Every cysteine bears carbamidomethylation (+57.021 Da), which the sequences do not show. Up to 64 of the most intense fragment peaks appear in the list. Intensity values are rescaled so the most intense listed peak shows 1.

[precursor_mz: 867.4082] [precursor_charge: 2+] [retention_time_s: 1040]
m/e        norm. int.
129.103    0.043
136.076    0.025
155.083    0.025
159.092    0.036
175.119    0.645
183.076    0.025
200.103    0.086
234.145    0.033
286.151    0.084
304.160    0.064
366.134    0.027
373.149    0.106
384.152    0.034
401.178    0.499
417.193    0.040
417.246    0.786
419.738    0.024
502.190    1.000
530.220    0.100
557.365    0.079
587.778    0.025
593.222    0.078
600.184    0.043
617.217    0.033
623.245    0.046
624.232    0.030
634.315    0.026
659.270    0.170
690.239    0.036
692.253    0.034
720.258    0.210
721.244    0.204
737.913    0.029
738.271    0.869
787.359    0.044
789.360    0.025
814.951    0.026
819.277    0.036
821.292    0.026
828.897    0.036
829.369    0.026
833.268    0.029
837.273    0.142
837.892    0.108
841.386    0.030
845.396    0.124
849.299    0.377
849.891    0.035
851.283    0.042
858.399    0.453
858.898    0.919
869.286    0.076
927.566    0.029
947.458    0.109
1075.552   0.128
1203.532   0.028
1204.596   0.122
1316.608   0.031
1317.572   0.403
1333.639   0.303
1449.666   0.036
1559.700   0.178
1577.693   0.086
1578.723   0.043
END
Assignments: 175.119 is y1 +R, 304.160 is y2 +E, 417.246 is y3 +L, 947.458 is y8, 1075.552 is y9 +K, 1204.596 is y10 +E, 1333.639 is y11 +E, 789.360 is y13++ +ED, 286.151 is b2 +RE, 401.178 is b3 +D, 530.220 is b4 +E, 659.270 is b5 +E, 787.359 is b6 +K, 1317.572 is b11, 1559.700 is b13 +LE, 1316.608 is y11-NH3, 384.152 is b3-NH3, 858.399 is prec-H2O++, 858.898 is prec-NH3++, 373.149 is int AWD, 159.092 is imm. W
Possible identities:
1. REDEEKGTAWDLER (secure, 99%)
Share of listed intensity explained: 54%
Bond coverage: 9 of 13
Taxon: Myxococcus xanthus
Neutral mass: 1732.802 Da
Residues whose order the peaks leave open: G7-D11

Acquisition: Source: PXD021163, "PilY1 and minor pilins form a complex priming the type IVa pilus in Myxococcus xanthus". Species of origin: Myxococcus xanthus DK 1622. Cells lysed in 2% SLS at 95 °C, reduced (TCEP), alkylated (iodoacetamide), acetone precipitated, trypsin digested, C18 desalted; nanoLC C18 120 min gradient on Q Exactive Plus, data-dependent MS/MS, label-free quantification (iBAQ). The sample: strain: DK1622 derivative. Proteins were cut into peptides with trypsin.